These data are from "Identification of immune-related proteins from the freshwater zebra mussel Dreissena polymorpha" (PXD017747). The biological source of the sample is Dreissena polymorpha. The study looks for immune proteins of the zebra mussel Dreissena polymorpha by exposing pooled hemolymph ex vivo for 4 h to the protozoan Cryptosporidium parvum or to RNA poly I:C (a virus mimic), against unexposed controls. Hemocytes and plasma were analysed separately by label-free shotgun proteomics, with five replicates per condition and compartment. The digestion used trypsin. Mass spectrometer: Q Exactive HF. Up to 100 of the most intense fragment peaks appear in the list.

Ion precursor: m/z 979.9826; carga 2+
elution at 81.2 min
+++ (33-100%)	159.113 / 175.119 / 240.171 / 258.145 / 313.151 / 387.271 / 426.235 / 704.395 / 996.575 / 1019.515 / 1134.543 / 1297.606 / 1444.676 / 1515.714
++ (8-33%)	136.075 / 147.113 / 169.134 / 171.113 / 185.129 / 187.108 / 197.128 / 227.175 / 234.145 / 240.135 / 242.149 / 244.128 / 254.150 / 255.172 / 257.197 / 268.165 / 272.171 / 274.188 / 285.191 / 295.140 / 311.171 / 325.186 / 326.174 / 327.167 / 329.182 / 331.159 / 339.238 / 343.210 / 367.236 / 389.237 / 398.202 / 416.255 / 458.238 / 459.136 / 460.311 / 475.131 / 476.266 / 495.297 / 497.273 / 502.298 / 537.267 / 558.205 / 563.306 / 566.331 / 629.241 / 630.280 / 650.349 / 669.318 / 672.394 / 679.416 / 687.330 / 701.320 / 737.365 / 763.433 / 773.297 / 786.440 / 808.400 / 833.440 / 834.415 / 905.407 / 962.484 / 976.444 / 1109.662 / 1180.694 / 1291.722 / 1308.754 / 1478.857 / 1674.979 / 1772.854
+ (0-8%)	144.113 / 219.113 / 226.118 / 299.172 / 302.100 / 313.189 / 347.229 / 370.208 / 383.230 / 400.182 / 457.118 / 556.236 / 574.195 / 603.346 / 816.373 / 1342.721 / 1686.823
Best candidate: SVSGLAFYDWETTDLVR
Match probability: 98%
PTMs: none | Theoretical neutral mass: 1957.9422 Da | Precursor mass error: +4.3 ppm | Matched intensity: 49% | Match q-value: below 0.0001 | Neutral mass: 1957.951 Da
Identified fragments:
136.075	immonium Y
159.113	a2
171.113	int GL
175.119	y1
185.129	int LA
187.108	b2
219.113	int AF
226.118	int VSG-H2O
240.135	int SGL-H2O
242.149	int GLA
244.128	int VSG
258.145	int SGL
274.188	y2
313.151	b4-H2O
329.182	int SGLA
331.159	b4
387.271	y3
426.235	b5-H2O
497.273	b6-H2O
502.298	y4
603.346	y5
704.395	y6
833.440	y7
834.415	y14-H2O++
1019.515	y8
1134.543	y9
1297.606	y10
1444.676	y11
1515.714	y12
1772.854	y15